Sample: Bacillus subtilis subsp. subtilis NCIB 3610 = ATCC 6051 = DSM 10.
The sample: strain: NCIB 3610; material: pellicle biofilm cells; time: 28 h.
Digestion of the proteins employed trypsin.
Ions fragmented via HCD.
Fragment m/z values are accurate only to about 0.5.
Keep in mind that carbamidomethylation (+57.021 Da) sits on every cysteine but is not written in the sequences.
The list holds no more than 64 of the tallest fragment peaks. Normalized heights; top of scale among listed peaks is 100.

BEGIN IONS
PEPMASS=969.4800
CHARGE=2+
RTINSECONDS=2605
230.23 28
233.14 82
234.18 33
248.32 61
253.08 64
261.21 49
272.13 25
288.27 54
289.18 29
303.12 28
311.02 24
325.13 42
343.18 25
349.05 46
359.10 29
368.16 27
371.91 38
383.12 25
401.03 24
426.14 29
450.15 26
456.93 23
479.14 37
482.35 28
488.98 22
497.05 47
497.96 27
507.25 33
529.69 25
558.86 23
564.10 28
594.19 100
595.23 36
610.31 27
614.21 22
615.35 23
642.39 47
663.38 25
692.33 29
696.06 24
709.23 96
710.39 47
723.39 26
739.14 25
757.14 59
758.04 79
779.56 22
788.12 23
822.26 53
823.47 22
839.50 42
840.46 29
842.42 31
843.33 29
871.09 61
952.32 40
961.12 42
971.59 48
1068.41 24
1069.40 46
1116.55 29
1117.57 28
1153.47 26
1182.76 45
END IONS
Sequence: FIEDHDLVFIDSGTTTK
Match confidence: 99%
Modified residues: none; Calculated monoisotopic mass: 1936.9418 Da; Error: +1.9 ppm; Intensity explained: 36%; Cleavages seen: 10 of 16; Organism: Bacillus subtilis; Precursor neutral mass: 1936.945 Da
Fragment matches: 233.14 [a2], 261.21 [b2], 349.05 [y3], 450.15 [y4], 507.25 [y5], 558.86 [b9++], 594.19 [y6], 595.23 [y6 M+1], 614.21 [a5], 615.35 [b10++], 642.39 [b5], 709.23 [y7], 710.39 [y7 M+1], 739.14 [b6-H2O], 757.14 [b6], 822.26 [y8], 839.50 [y15++], 1068.41 [y10], 1116.55 [b9]